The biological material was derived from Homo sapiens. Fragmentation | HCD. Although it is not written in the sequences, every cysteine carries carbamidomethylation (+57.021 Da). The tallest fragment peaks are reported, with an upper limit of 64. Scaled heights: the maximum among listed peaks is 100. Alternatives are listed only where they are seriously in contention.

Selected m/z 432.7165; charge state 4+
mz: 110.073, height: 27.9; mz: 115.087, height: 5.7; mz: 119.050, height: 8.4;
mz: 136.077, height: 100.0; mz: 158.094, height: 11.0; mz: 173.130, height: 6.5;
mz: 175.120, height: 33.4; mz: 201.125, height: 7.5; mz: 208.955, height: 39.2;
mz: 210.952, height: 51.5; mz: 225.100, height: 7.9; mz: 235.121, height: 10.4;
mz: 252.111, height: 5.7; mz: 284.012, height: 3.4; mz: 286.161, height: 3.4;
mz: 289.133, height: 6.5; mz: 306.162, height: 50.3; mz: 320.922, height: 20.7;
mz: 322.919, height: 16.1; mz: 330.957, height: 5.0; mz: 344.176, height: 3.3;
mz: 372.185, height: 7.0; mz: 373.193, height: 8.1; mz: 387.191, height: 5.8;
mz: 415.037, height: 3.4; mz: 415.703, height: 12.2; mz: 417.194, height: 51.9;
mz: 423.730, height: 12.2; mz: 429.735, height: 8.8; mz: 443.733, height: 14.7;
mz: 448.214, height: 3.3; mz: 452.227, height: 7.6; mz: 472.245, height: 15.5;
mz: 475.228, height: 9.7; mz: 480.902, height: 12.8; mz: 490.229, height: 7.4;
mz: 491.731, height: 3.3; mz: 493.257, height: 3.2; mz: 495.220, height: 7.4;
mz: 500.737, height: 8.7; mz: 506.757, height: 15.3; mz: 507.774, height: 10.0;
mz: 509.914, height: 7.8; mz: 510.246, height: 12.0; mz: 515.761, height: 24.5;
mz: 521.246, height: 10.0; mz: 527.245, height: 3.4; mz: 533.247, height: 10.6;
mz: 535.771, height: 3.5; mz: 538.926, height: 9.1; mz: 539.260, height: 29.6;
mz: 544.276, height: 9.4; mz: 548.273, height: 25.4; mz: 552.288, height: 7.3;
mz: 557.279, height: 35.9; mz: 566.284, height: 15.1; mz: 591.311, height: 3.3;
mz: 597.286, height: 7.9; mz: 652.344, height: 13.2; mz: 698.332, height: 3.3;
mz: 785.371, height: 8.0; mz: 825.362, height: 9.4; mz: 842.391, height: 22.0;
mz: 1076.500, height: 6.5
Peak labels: 110.07 -> immonium H | 136.08 -> immonium Y | 158.09 -> y1-NH3+ | 173.13 -> a2+ | 175.12 -> y1+ | 201.13 -> b2+ | 225.10 -> int(SH) | 235.12 -> int(PH) | 252.11 -> int(HN) | 289.13 -> y2-NH3+ | 306.16 -> y2+ | 344.18 -> b10+++ | 417.19 -> y3-NH3+ | 443.73 -> b8++ | 452.23 -> int(SHNL) | 472.25 -> b9++ | 480.90 -> y12+++ | 490.23 -> y8++ | 506.76 -> b10-H2O++ | 509.91 -> y13+++ | 510.25 -> y13+++ isotope | 515.76 -> b10++ | 521.25 -> b5-H2O+ | 538.93 -> y14+++ | 539.26 -> b5+ | 557.28 -> b11-H2O++ | 566.28 -> b11++ | 597.29 -> y4+ | 652.34 -> b6+ | 698.33 -> y5+ | 785.37 -> y6+ | 825.36 -> y7-NH3+ | 842.39 -> y7+ | 1076.50 -> y9+
Best match: LSSHNLPHGSTYQMR - 99%
Matched intensity: 66%; Bonds covered: 12 of 14; From protein: Mitochondrial import inner membrane translocase subunit TIM44 (TIMM44, O43615); Order taken from the database: H4-N5, Y12-Q13